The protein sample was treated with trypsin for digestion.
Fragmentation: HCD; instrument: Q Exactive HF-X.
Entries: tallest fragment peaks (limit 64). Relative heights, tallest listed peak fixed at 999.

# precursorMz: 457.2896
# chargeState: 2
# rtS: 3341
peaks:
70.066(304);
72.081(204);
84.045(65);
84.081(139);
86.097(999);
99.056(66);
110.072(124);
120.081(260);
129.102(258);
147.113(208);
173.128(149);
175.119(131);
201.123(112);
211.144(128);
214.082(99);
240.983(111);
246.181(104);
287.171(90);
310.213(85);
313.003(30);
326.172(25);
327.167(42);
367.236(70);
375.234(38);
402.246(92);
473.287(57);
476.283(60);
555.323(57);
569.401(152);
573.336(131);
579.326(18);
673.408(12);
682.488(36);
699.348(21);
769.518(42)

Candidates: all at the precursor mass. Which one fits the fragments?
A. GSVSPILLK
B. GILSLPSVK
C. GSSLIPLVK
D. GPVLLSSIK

C = GSSLIPLVK.

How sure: 99%
Interpreted peaks:
mz,ion
86.097,imm L/I
70.066,imm P
129.102,y1-H2O
147.113,y1
72.081,imm V
569.401,y5
173.128,internal SL-CO
84.081,imm K-NH3
211.144,internal IP
201.123,internal SL
246.181,y2
214.082,b3-H2O
310.213,internal PLV
327.167,b4-H2O
769.518,y7
682.488,y6